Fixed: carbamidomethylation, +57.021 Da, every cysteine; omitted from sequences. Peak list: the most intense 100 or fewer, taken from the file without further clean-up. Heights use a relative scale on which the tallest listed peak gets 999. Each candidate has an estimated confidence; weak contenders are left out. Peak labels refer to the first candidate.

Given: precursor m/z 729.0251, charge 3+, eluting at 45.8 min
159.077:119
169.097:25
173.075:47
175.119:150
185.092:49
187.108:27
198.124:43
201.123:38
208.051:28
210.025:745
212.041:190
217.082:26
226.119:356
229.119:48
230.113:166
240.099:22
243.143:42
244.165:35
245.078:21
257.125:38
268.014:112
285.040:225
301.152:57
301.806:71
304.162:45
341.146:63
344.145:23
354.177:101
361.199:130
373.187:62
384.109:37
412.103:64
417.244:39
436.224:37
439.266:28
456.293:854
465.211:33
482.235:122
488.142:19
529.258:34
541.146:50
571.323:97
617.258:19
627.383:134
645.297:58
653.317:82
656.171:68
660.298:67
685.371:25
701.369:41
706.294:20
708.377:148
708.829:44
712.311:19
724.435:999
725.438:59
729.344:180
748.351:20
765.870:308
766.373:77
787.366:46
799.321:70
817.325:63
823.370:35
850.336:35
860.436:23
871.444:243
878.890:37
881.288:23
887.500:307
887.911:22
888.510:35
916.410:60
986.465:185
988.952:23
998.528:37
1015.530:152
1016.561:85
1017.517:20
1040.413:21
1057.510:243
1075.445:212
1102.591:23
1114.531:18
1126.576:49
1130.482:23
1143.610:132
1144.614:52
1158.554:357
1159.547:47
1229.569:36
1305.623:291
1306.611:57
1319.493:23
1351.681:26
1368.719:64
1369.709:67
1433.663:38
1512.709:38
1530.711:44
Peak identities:
- y1 +R, 175.119
- y2 +E, 304.162
- y3 +I, 417.244
- y5 +PL, 627.383
- y6 +P, 724.435
- y7 +Y, 887.500
- y9 +QQ, 1143.610
- y11 +PQ, 1368.719
- b2 +SA, 159.077
- b3 +A, 230.113
- b4 +A, 301.152
- b9, 817.325
- y8-NH3, 998.528
- b9-H2O, 799.321
- int. QPQ, 354.177
- int. QPQQ, 482.235
- int. PQQQY, 645.297
- y6 isotope, 725.438
- y7 isotope, 888.510
- y9 isotope, 1144.614
Possible identities:
  SAAASEDGQPQQQYPPLIER (99%)
PTMs: none
Calculated monoisotopic mass: 2184.0447 Da
Backbone bonds with an ion: 11 of 19
Source protein: SEC7 domain-containing protein (SMACR_09048, A0A8S8ZE57)
Species: Sordaria macrospora
Order not fixed by the main ion series: S1-A2, S5-Q9, P10-Q11, P16-L17

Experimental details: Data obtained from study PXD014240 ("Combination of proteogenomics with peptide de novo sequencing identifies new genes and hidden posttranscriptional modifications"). Sample source (organism): Sordaria macrospora. Experimental condition: strain: R19027 (wild type); genotype: wild type; genome: PRJNA391581; material: mycelium; time: 7 days; medium: BMM liquid medium; method: trypsin digestion, pH 8. Enzymatic digestion was performed using trypsin.